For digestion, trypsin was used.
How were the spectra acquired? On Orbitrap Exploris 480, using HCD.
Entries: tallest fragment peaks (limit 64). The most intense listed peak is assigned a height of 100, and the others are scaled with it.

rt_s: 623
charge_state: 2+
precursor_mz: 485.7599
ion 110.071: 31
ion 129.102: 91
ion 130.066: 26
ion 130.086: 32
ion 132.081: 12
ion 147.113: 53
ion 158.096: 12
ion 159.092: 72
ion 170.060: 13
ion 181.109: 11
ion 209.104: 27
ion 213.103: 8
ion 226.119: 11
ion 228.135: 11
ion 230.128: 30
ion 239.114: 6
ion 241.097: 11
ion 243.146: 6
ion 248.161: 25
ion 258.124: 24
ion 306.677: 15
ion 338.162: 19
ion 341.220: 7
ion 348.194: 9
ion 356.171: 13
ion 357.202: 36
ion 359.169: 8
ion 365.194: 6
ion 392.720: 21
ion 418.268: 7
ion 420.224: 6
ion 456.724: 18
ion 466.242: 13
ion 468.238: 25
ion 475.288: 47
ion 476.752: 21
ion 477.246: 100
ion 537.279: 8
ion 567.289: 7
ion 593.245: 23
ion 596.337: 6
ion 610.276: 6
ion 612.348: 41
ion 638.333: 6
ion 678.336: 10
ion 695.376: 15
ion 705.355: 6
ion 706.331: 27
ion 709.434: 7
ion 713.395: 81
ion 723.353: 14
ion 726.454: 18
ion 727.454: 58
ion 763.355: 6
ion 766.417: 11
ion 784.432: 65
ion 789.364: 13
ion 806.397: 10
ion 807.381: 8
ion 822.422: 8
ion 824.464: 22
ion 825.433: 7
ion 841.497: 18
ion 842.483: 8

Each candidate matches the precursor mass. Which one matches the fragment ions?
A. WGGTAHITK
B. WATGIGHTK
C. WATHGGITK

The answer is C.

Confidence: 0.99
Assignments: 477.246 precursor-NH3²⁺ | 129.102 y1-H2O | 713.395 y7 | 159.092 Imm-W | 784.432 y8 | 147.113 y1 | 475.288 y5 | 612.348 y6 | 357.202 y7²⁺ | 130.086 y1-NH3 | 110.071 Imm-H | 230.128 a2 | 248.161 y2 | 258.124 b2 | 392.720 y8²⁺ | 476.752 precursor-H2O²⁺ | 306.677 y6²⁺ | 723.353 b7 | 766.417 y8-H2O | 228.135 internal GGI | 806.397 b8-H2O | 348.194 y7-H2O²⁺ | 359.169 b3 | 418.268 y4 | 239.114 internal TH | 610.276 b6 | 365.194 internal HGGI | 705.355 b7-H2O